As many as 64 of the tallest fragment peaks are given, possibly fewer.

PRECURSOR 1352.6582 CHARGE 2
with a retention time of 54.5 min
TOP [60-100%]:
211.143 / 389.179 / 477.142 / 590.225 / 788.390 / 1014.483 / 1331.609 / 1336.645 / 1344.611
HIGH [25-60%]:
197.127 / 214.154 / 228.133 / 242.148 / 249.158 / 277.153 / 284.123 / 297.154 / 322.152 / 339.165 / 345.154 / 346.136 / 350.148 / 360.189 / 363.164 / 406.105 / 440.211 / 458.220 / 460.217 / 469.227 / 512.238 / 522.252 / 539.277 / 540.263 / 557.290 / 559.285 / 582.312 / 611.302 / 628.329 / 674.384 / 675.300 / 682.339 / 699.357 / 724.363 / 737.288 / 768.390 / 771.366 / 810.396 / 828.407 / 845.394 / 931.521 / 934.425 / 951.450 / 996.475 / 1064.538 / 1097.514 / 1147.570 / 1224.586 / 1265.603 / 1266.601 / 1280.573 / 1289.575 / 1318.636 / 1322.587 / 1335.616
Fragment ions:
363.164 → y3 +WGT
242.148 → b2 +QI
458.220 → b4 +DT
557.290 → b5 +V
628.329 → b6 +A
699.357 → b7 +A
828.407 → b8 +E
1014.483 → b9 +W
345.154 → y3-18
339.165 → b3-18
440.211 → b4-18
539.277 → b5-18
540.263 → b5-17
611.302 → b6-17
682.339 → b7-17
810.396 → b8-18
996.475 → b9-18
214.154 → a2
297.154 → PAQ internal
Assignment: QIDTVAAEWPAQTNYLYLTYWGT [90%]
Modified residues: none
Chemical formula: C127H178N28O38
Error: +6.0 ppm
Share of listed intensity explained: 28%
Bond coverage: 8 of 22
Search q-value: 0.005
Taxon: Homo sapiens
Neutral mass: 2703.302 Da
Specificity: one end was not made by the enzyme
Order taken from the database: Q1-I2, D3-T4, P10-Y20, W21-T23

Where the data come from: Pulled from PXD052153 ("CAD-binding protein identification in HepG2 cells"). The material is from Homo sapiens. The study asks how CAD (trifunctional carbamoyl-phosphate synthase, aspartate transcarbamoylase, dihydroorotase) promotes cancer cell proliferation. FLAG-tagged CAD was affinity-purified from stably expressing HepG2 cells, and co-purifying proteins were identified by tandem mass spectrometry. Anti-FLAG M2 agarose pull-down of FLAG-CAD from HepG2 cells, washed in ammonium bicarbonate, on-bead DTT/IAA reduction-alkylation and trypsin digestion, C18 cleanup; LC-MS/MS on Q Exactive. The proteins underwent trypsin digestion. The mass spectrometer used was Q Exactive, with HCD as the fragmentation method.